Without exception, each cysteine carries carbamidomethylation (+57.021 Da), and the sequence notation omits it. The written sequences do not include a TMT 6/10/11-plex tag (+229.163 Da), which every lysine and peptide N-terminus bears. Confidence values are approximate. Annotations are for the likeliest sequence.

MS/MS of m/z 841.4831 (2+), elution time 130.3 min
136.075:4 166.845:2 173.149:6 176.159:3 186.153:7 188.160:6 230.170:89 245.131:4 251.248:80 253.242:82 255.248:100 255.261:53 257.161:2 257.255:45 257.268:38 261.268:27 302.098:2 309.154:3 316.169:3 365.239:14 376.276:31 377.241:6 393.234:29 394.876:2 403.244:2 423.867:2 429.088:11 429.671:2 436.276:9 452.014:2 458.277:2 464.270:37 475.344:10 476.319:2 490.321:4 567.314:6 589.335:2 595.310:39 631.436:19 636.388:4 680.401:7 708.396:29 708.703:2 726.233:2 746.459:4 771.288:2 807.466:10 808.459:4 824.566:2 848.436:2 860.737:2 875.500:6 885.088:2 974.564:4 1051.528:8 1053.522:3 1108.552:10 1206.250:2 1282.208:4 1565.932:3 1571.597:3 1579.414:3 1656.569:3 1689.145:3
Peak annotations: 136.075 [immonium Y] | 230.170 [tag ion] | 302.098 [internal EDG] | 316.169 [internal AML] | 365.239 [a1] | 376.276 [y1] | 393.234 [b1] | 436.276 [a2] | 464.270 [b2] | 475.344 [y2] | 567.314 [a3] | 595.310 [b3] | 631.436 [y4] | 680.401 [a4] | 708.396 [b4] | 746.459 [y5] | 807.466 [b5] | 875.500 [y6] | 974.564 [y7] | 1051.528 [b7] | 1108.552 [b8]
Best candidate: YAMLVEDGVVK, 0.99
Formula: C71[13C]8H130N14[15N]2O21S; Explained intensity: 41%; Backbone bonds with an ion: 10 of 10; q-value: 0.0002; Source protein: Peroxiredoxin-5 (A0A3Q2E111); Position in protein: 157-167; Organism: Cyprinodon variegatus; Measured neutral mass: 1680.952 Da; Order not fixed by the main ion series: none

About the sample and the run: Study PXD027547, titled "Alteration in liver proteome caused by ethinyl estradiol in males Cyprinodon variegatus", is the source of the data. The sample derives from Cyprinodon variegatus. Conditions of this sample: run type: fraction series; material: liver; sex: male; TMT mix: 5 ethinyl estradiol 100 ng/L pools and 5 solvent control (DMSO) pools; time: 7 days exposure. enzyme=trypsin. Instrument for these spectra: LTQ Orbitrap Elite.